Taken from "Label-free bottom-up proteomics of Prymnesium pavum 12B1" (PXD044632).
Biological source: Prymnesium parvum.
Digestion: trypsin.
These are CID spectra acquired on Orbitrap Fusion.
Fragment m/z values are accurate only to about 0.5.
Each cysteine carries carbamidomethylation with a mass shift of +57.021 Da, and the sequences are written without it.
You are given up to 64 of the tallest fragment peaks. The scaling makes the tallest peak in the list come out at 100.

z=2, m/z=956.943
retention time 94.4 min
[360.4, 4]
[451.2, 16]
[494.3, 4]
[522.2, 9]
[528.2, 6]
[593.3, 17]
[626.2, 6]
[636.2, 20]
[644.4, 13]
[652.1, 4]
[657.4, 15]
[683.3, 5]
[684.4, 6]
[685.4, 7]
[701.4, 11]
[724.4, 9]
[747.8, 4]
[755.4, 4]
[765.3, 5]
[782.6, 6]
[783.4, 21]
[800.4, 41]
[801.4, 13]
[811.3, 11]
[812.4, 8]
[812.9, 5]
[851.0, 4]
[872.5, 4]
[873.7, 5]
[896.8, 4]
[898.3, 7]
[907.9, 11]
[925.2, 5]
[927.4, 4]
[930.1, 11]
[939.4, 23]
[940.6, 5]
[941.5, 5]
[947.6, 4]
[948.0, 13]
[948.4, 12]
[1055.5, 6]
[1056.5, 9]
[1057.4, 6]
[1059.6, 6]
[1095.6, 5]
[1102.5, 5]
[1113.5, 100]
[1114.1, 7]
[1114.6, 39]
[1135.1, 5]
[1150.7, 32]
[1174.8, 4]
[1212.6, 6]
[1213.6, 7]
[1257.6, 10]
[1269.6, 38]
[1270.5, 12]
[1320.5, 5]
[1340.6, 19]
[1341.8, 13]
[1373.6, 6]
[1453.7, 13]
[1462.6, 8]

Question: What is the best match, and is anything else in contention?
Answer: {"VNDMLAGVGTGSSMAAFER": "99%"}

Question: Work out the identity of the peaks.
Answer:
| m/z | ion |
|---|---|
| 1113.5 | y11+ |
| 800.4 | b8+ |
| 1269.6 | y13+ |
| 783.4 | b8-NH3+ |
| 1340.6 | y14+ |
| 593.3 | y5+ |
| 451.2 | y3+ |
| 1341.8 | y14+ isotope |
| 801.4 | b8+ isotope |
| 948.0 | prec-H2O++ |
| 644.4 | b6+ |
| 1453.7 | y15+ |
| 1270.5 | y13+ isotope |
| 701.4 | b7+ |
| 811.3 | y7+ |
| 907.9 | y18++ |
| 522.2 | y4+ |
| 1056.5 | y10+ |
| 724.4 | y6+ |
| 1462.6 | b16+ |
| 898.3 | y8+ |
| 1057.4 | y10+ isotope |
| 1373.6 | b15-H2O+ |
| 1212.6 | y12+ |
| 684.4 | b7-NH3+ |
| 1095.6 | y11-H2O+ |
| 1320.5 | b14+ |
| 683.3 | b7-H2O+ |
| 1102.5 | b12+ |

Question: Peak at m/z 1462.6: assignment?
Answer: The ion observed at m/z 1462.6 is b16+. It represents the first 16 residues (VNDMLAGVGTGSSMAA), charge 1+.